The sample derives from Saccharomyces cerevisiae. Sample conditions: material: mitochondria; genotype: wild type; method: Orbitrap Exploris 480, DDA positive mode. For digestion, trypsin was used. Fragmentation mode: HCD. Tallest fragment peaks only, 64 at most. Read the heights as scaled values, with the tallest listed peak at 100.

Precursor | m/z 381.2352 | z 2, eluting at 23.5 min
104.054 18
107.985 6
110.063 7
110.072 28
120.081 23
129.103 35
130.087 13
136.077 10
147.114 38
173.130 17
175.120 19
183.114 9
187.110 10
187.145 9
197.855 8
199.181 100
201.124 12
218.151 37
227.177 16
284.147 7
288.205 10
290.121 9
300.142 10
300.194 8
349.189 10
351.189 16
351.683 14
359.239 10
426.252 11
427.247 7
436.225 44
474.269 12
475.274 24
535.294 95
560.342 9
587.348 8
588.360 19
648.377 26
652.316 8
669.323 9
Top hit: IIVSMAK [almost certain]
Modifications: none; Elemental formula: C34H64N8O9S; Theoretical neutral mass: 760.4517 Da; Error: +5.4 ppm; Intensity explained: 60%; Source protein: S-methyl-5'-thioadenosine phosphorylase (MEU1, Q07938)
Peak assignments: y1 at 147.114; y2 at 218.151; y3 at 349.189; y4 at 436.225; y5 at 535.294; y6 at 648.377; b2 at 227.177; y1-H2O at 129.103; y1-NH3 at 130.087; y2-NH3 at 201.124; a2 at 199.181; int(VS) at 187.110; int(SMA) at 290.121; int(IVS) at 300.194; immonium M at 104.054